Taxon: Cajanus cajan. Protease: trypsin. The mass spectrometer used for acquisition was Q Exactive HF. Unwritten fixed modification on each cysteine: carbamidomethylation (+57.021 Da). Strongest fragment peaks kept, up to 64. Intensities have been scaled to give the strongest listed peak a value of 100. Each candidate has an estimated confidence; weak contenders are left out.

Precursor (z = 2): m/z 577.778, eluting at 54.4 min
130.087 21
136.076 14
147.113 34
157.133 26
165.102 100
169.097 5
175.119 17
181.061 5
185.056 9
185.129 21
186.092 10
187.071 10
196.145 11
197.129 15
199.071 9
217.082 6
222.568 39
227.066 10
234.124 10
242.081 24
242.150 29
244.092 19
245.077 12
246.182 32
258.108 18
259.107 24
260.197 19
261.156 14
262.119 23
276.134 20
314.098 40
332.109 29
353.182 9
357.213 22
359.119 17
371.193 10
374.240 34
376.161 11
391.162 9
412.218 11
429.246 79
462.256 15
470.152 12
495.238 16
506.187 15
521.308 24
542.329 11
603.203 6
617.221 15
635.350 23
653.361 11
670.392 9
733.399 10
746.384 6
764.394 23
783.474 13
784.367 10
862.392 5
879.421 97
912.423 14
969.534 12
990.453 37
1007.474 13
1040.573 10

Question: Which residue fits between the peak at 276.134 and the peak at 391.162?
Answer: Difference 115.028, in line with aspartate (D) (residue mass 115.027).

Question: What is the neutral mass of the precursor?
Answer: Subtract 1.00728 from the m/z and multiply the result by 2: 1153.541 Da.

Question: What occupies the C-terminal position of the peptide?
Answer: It is lysine (K).

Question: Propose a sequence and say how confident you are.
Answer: FQDENFNLK
Confidence in the match: 99%

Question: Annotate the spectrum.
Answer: 147.113 -> y1; 260.197 -> y2; 374.240 -> y3; 521.308 -> y4; 261.156 -> y4++; 635.350 -> y5; 764.394 -> y6; 879.421 -> y7; 1007.474 -> y8; 276.134 -> b2; 391.162 -> b3; 130.087 -> y1-NH3; 357.213 -> y3-NH3; 746.384 -> y6-H2O; 862.392 -> y7-NH3; 990.453 -> y8-NH3; 495.238 -> y8-H2O++; 259.107 -> b2-NH3; 617.221 -> b5-NH3; 359.119 -> int DEN; 376.161 -> int NFN; 506.187 -> int DENF

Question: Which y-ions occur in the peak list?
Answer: y1, y2, y3, y4, y5, y6, y7 and y8.

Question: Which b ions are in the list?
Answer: b2 and b3.

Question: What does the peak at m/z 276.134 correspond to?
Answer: Identity of m/z 276.134: b2 - the first 2 residues (FQ), charge 1+.